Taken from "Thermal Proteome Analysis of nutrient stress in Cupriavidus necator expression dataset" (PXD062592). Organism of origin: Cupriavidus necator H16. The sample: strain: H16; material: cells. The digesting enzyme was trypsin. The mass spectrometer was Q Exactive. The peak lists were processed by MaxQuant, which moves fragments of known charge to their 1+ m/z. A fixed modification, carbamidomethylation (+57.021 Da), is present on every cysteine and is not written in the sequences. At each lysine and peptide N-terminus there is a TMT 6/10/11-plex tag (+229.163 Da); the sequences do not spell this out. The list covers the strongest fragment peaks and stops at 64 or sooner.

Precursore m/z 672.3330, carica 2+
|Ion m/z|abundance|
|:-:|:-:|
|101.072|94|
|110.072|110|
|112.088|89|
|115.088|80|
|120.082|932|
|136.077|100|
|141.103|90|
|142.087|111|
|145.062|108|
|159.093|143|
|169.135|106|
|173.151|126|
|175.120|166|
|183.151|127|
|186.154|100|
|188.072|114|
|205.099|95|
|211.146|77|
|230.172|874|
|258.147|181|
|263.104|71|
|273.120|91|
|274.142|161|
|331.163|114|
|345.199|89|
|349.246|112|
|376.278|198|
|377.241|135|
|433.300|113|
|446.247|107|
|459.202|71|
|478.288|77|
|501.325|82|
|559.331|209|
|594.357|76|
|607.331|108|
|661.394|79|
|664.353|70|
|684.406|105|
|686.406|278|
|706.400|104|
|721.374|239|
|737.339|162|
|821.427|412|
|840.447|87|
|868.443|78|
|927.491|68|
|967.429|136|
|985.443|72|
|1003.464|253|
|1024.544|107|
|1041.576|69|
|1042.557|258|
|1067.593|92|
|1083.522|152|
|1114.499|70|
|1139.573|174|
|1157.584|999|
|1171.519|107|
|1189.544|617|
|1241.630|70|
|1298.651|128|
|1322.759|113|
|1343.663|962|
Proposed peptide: FTEGGFRDW, almost certain, 99%
Modifications: only the fixed ones | Chemical formula: C60[13C]4H87N14[15N]O17 | Theoretical neutral mass: 1342.6509 Da | Matched intensity: 40% | Neutral mass: 1342.651 Da | Termini: one end was not made by the enzyme
Peak identities:
* 205.10 = y1
* 737.34 = y6
* 967.43 = y8
* 377.24 = b1
* 478.29 = b2
* 607.33 = b3
* 664.35 = b4
* 721.37 = b5
* 868.44 = b6
* 1024.54 = b7
* 1139.57 = b8
* 459.20 = y3-NH3
* 349.25 = a1
* 840.45 = a6
* 1343.66 = parent
* 112.09 = imm(R-NH3)
* 120.08 = imm(F)
* 159.09 = imm(W)
* 230.17 = intact tag